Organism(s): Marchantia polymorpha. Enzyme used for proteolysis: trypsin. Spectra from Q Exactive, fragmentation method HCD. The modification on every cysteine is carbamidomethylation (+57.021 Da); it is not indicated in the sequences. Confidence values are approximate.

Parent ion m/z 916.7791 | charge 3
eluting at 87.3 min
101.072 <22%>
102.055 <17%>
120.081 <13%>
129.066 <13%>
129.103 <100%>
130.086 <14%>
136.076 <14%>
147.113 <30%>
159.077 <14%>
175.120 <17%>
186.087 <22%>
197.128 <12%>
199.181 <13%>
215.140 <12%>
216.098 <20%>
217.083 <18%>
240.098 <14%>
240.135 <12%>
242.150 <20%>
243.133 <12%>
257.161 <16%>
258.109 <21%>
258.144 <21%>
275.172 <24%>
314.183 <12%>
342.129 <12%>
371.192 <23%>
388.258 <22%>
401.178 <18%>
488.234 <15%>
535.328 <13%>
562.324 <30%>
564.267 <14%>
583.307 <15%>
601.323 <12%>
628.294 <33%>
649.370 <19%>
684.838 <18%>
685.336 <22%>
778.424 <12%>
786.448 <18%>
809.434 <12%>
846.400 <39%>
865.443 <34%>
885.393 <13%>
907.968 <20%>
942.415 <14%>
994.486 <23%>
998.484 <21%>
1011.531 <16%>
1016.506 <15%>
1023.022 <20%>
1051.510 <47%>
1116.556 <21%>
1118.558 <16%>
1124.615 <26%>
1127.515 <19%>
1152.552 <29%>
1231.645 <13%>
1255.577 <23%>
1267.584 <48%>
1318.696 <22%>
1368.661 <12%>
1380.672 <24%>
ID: GQKPDEETLEQIIDTGESENFLQK
Assignment confidence: very strong, 99%
Lower-ranked matches: none found
PTMs: none
Calculated monoisotopic mass: 2747.3137 Da
Mass error: +0.6 ppm
Matched intensity: 67%
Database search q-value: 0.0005
Observed mass: 2747.315 Da
Cleavage: one end was not made by the enzyme
Residues whose order the peaks leave open: G1-Q2, P4-T8
Peaks accounted for: 129.103 (y1-H2O); 1267.584 (y11); 1051.510 (y9); 865.443 (y7); 628.294 (b11^2+); 147.113 (y1); 1152.552 (y10); 1380.672 (y12); 275.172 (y2); 1255.577 (b11); 371.192 (internal LEQ); 994.486 (y8); 388.258 (y3); 685.336 (b12^2+ M+1); 186.087 (b2); 101.072 (imm Q); 258.144 (y2-NH3); 998.484 (b9); 258.109 (internal EQ); 242.150 (internal QI); 649.370 (y5); 1127.515 (b10); 217.083 (internal DT); 684.838 (b12^2+); 102.055 (imm E); 257.161 (y2-H2O); 240.098 (internal EQ-H2O); 130.086 (y1-NH3); 564.267 (b10^2+); 159.077 (internal TG); 885.393 (b8); 120.081 (imm F); 535.328 (y4); 342.129 (internal PDE); 314.183 (b3); 215.140 (internal TL); 197.128 (internal TL-H2O); 243.133 (internal LE); 1368.661 (b12); 778.424 (y6)